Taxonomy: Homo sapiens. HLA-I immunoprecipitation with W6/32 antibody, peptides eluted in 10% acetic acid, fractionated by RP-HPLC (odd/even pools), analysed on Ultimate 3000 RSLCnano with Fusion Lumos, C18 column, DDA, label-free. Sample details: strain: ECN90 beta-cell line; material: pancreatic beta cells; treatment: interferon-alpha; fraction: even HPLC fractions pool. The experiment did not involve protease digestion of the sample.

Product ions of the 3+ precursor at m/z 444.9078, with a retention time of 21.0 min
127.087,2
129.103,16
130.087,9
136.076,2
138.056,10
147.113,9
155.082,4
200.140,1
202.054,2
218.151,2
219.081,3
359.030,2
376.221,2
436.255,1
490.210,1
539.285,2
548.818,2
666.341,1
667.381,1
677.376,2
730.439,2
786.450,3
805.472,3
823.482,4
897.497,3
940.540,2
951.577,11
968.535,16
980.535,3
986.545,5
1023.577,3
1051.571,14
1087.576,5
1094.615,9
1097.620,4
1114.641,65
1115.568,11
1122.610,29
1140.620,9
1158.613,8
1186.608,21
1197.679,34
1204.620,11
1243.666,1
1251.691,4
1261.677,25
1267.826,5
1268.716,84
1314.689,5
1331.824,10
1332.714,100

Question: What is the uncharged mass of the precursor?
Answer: By the relation M = (m/z − 1.00728) × 3, M is 1331.702 Da.

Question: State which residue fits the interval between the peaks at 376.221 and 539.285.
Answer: A gap of 163.064 fits tyrosine (Y), residue mass 163.063.

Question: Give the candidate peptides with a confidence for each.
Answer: AM[+15.9949]YKRKYSAAK
Certainty: confident, 99%

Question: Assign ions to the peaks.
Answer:
m/z 147.113: y1
m/z 218.151: y2
m/z 376.221: y4
m/z 539.285: y5
m/z 667.381: y6
m/z 823.482: y7
m/z 951.577: y8
m/z 1114.641: y9
m/z 1261.677: y10
m/z 219.081: b2
m/z 666.341: b5
m/z 1115.568: b9
m/z 1186.608: b10
m/z 129.103: y1-H2O
m/z 130.087: y1-NH3
m/z 200.140: y2-H2O
m/z 805.472: y7-H2O
m/z 1097.620: y9-NH3
m/z 548.818: y9-H2O^2
m/z 1197.679: y10-CH4SO
m/z 1243.666: y10-H2O
m/z 155.082: b2-CH4SO
m/z 730.439: b6-CH4SO
m/z 980.535: b8-CH4SO
m/z 1051.571: b9-CH4SO
m/z 1122.610: b10-CH4SO
m/z 1087.576: a9
m/z 1158.613: a10
m/z 1332.714: prec
m/z 136.076: immonium Y